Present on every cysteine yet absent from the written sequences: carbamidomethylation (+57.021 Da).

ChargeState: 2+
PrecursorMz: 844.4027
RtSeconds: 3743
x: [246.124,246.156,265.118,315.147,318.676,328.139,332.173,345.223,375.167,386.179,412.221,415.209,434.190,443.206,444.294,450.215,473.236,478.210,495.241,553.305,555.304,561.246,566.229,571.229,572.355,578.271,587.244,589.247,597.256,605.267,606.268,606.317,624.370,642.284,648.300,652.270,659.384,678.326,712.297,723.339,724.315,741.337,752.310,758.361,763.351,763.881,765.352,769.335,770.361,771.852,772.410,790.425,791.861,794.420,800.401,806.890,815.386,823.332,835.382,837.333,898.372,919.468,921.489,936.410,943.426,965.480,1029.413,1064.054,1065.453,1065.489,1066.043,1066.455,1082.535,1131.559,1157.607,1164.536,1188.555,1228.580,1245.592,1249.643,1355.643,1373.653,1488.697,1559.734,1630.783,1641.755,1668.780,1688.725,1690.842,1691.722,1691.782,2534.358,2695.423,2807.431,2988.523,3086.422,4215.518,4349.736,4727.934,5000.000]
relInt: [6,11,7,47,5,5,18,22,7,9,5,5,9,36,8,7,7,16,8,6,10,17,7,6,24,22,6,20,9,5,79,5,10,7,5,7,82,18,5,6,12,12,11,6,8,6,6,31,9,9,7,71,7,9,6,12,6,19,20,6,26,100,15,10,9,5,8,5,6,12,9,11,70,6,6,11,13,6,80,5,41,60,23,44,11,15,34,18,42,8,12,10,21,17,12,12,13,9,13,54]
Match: GAWQYYEMSQVVAR
Confidence: 0.99
Next best: none found
PTMs: none
Calculated mass: 1686.7824 Da
Share of listed intensity explained: 58%
Observed mass: 1686.791 Da
Explained peaks: 919.468 [y8], 659.384 [y6], 1245.592 [y10], 606.268 [b5], 790.425 [y7], 1082.535 [y9], 1373.653 [y11], 315.147 [b3], 1559.734 [y12], 1355.643 [y11-H2O], 443.206 [b4], 769.335 [b6], 898.372 [b7], 572.355 [y5], 578.271 [a5], 345.223 [y3], 589.247 [b5-NH3], 835.382 [precursor-H2O++], 678.326 [y11-H2O++], 478.210 [int(WQY)], 741.337 [a6], 806.890 [y13-H2O++], 1065.489 [y9-NH3], 1630.783 [y13], 752.310 [b6-NH3], 246.156 [y2], 771.852 [y12-NH3++], 1029.413 [b8], 444.294 [y4], 772.410 [y7-H2O], 1228.580 [y10-NH3], 415.209 [a4]

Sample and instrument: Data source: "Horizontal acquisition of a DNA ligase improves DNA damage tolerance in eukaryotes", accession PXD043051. Organism of origin: Adineta vaga. Sample conditions: material: whole animal soluble protein extract. Digested with trypsin. Instrument | timsTOF Pro.